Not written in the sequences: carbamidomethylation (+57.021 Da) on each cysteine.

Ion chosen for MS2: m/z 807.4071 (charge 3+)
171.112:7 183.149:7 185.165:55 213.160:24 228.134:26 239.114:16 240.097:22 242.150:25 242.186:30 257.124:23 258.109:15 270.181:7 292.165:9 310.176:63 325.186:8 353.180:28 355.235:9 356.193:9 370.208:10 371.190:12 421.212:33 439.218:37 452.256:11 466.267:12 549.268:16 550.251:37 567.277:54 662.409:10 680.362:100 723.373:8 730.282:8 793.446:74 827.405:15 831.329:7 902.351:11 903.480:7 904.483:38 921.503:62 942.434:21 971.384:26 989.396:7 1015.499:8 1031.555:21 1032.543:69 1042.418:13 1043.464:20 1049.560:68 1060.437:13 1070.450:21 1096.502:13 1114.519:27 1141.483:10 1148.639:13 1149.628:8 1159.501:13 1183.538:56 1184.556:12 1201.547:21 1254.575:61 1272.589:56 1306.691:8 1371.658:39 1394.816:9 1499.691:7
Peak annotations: {"171.11": "internal AV", "185.17": "a2", "213.16": "b2", "228.13": "internal VQ", "240.10": "internal QE-H2O", "242.15": "internal QI", "242.19": "a3", "257.12": "internal QQ", "258.11": "internal QE", "270.18": "b3", "292.17": "y2-H2O", "310.18": "y2", "353.18": "internal LQE-H2O", "355.24": "internal QIL", "356.19": "internal VQQ", "370.21": "internal QQI", "371.19": "internal LQE", "421.21": "y3-H2O", "439.22": "y3", "549.27": "y4-H2O", "550.25": "y4-NH3", "567.28": "y4", "680.36": "y5", "793.45": "y6", "827.41": "b7", "904.48": "y7-NH3", "921.50": "y7", "942.43": "b8", "1031.56": "y8-H2O", "1032.54": "y8-NH3", "1049.56": "y8", "1096.50": "b10-H2O", "1114.52": "b10", "1148.64": "y9", "1183.54": "b11-H2O", "1201.55": "b11", "1254.58": "b12-H2O", "1272.59": "b12", "1306.69": "y11", "1371.66": "b13"}
Likeliest peptide: IVGQEHYDTASAVQQILQEYK (99%)
Molecular formula: C107H166N28O36
Monoisotopic mass: 2419.2020 Da
Precursor mass error: -1.0 ppm
Explained intensity: 83%
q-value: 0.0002
From protein: ATP synthase subunit beta (BJF96_g6246, A0A2J8CRE1)
Species: Verticillium dahliae
Precursor neutral mass: 2419.199 Da

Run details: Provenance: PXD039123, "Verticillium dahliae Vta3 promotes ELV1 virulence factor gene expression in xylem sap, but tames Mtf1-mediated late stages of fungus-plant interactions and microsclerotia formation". Sample species: Verticillium dahliae JR2. Sample details: strain: JR2; material: mycelium; medium: potato dextrose medium; time: 5 days growth; extract: GFP-Trap pull-down eluate. The proteins had been digested by trypsin. Instrument = Q Exactive HF. Multiply charged fragments may be listed at their singly charged m/z, since the data were charge-deconvoluted.